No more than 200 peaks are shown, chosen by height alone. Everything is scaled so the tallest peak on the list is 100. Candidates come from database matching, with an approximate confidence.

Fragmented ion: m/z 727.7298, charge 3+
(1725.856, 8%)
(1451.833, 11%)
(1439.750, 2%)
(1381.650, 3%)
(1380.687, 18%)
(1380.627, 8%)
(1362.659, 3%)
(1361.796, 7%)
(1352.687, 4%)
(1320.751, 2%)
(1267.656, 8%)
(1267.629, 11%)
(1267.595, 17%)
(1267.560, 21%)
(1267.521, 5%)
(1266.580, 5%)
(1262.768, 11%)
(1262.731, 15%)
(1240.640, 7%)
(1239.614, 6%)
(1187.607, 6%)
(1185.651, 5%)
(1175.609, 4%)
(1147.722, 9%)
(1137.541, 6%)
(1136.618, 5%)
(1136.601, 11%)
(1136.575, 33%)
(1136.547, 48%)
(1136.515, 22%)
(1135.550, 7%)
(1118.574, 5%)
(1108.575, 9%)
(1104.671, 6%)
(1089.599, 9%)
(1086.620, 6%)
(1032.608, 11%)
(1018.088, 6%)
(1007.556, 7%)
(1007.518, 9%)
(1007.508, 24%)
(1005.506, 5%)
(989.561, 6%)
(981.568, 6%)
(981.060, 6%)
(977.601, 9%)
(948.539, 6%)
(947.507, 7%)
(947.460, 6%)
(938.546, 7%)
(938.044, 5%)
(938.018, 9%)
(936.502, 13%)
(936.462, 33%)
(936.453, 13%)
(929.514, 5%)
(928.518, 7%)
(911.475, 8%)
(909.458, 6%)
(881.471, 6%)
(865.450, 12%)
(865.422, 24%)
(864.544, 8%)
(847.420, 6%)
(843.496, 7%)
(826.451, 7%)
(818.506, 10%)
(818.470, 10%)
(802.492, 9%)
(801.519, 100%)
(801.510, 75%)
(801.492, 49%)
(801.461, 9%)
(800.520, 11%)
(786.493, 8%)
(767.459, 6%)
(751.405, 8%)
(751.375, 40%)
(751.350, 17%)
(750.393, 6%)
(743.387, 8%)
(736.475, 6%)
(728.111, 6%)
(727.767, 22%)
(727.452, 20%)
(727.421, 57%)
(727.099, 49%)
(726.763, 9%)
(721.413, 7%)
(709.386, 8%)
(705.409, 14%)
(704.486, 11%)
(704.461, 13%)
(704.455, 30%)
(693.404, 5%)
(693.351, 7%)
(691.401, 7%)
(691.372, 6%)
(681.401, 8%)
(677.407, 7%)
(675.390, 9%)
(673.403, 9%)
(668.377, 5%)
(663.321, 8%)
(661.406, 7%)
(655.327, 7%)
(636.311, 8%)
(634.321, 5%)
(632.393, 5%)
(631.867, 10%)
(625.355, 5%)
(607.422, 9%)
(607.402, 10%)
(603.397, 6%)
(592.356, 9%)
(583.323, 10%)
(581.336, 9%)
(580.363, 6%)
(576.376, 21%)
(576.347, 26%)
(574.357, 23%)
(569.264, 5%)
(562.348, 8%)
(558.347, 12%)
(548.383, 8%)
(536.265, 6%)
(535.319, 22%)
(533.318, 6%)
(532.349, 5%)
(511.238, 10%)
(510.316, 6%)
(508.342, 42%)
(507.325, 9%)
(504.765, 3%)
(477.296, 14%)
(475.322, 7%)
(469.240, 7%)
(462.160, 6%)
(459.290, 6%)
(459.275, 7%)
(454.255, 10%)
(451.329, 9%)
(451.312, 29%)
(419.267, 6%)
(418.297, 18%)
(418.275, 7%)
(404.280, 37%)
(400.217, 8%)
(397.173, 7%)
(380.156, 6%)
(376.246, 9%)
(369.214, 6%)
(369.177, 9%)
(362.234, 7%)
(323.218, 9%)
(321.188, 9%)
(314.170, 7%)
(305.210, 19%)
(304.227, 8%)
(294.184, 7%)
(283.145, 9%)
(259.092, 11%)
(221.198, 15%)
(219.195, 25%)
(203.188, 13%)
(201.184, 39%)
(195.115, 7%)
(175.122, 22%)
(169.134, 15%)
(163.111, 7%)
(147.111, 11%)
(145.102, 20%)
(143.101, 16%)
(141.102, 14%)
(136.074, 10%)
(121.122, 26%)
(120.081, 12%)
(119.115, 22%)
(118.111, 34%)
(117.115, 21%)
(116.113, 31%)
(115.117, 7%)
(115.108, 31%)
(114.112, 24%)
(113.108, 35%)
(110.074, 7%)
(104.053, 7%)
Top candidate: [+304.2054]-VMGTGDAAEMIPPVGK[+304.2054]
Match confidence: 99%
Competing matches: none close
Chemical formula: C81[13C]14H161N23[15N]2O28S2; Precursor mass error: -5.5 ppm; Bonds covered: 12 of 15; Order not shown by the fragments: G3-D6
Explained peaks:
ion	m/z
y1+	451.312
y2+	508.342
y3+	607.402
y4+	704.461
y5+	801.510
b1+	404.280
b2+	535.319
b6+	865.450
b7+	936.462
b8+	1007.518
b9+	1136.547
b10+	1267.595
b11+	1380.687
b4-H2O+	675.390
b6-H2O+	847.420
b11-H2O+	1362.659
a2+	507.325
a11+	1352.687
imm M	104.053
tag ion	305.210
tag reporter	113.108
tag reporter	114.112
tag reporter	115.108
tag reporter	115.117
tag reporter	116.113
tag reporter	117.115
tag reporter	118.111
tag reporter	119.115
tag reporter	121.122

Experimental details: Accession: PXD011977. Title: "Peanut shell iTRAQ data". Sample source (organism): Arachis hypogaea. The sample: run type: fraction series; material: shell; extract: high-pH reversed-phase peptide fraction; itraq channels: mixed treatment conditions. Proteolytic enzyme: trypsin. Spectra were acquired on TripleTOF 5600.